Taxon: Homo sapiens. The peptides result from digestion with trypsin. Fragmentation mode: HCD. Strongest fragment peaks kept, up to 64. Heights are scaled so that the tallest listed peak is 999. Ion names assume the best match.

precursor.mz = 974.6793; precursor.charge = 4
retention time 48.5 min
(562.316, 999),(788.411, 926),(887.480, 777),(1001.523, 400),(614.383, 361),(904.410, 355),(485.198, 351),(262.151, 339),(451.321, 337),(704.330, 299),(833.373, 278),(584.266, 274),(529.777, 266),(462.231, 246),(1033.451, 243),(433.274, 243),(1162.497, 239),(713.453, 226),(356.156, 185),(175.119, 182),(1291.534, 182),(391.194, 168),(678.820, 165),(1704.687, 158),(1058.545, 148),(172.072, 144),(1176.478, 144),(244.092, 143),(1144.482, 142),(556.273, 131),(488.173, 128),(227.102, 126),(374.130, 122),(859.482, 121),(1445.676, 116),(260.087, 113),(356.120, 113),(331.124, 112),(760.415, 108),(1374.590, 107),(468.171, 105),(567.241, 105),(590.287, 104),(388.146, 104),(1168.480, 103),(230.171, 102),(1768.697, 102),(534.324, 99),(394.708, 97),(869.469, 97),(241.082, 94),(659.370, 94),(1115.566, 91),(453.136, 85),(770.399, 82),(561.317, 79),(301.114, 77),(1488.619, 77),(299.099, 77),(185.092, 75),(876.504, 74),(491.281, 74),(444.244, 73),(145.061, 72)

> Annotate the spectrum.
562.316 = b2 | 788.411 = b4 | 887.480 = b5 | 1001.523 = b6 | 904.410 = y8 | 485.198 = int PSGNE | 262.151 = y2 | 704.330 = y6 | 833.373 = y7 | 584.266 = int PSGNEV | 462.231 = y4 | 1033.451 = y9 | 433.274 = b1 | 1162.497 = y10 | 356.156 = int PSGN | 175.119 = y1 | 1291.534 = y11 | 391.194 = y3 | 1704.687 = y15-CH4SO | 1058.545 = b7 | 172.072 = int NG | 1176.478 = y21^2 | 244.092 = int NE | 1144.482 = y10-H2O | 227.102 = int EP | 859.482 = a5 | 1445.676 = b12 | 260.087 = int SGD | 331.124 = int SEN | 760.415 = a4 | 590.287 = y5 | 388.146 = int SGNE | 1768.697 = y15 | 534.324 = a2 | 869.469 = b5-H2O | 659.370 = b3 | 1115.566 = b8 | 770.399 = b4-H2O | 301.114 = int GNE | 1488.619 = y13-CH4SO | 185.092 = int PS | 145.061 = int GS

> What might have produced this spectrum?
[TMTpro]-QEPEVNGGSGDAVPSGNEVSENM[Oxidation]EEEAENQAESR
Match probability: 0.99